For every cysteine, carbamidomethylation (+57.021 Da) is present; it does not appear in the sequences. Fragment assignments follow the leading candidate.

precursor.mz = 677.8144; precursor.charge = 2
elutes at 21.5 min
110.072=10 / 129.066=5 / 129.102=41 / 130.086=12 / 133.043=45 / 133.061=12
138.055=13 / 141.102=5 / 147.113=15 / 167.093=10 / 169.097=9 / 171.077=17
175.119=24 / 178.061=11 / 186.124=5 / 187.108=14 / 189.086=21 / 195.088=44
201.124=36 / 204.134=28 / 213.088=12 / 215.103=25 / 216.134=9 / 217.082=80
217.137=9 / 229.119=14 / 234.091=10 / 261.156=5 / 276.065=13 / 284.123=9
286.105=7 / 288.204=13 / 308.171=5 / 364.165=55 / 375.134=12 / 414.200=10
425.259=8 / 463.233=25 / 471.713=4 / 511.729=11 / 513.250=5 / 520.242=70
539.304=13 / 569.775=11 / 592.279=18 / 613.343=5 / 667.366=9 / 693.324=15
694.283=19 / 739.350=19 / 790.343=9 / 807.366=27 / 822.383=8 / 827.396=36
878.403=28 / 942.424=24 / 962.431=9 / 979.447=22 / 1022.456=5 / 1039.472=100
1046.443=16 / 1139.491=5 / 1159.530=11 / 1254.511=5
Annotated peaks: 110.072 immonium H | 133.043 immonium C(cam) | 175.119 y1 | 189.086 a2 | 217.082 b2 | 288.204 y2 | 414.200 y6²⁺ | 425.259 y3 | 471.713 y7²⁺ | 511.729 y8-NH3²⁺ | 520.242 y8²⁺ | 539.304 y4 | 569.775 y9²⁺ | 667.366 y5 | 827.396 y6 | 942.424 y7 | 1022.456 y8-NH3 | 1039.472 y8
Proposed peptide: TDVPDCQNHIR
P(correct): 99%
Chemical formula: C54H87N19O20S
Mass error: +3.5 ppm
Explained intensity: 41%
Bonds covered: 9 of 10

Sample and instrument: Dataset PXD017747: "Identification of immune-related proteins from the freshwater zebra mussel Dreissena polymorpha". Sample source (organism): Dreissena polymorpha. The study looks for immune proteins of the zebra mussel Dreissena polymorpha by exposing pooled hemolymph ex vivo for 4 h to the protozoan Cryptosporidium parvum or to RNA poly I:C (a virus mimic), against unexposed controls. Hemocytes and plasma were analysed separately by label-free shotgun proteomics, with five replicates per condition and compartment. Digestion was done with trypsin. MS used: Q Exactive HF.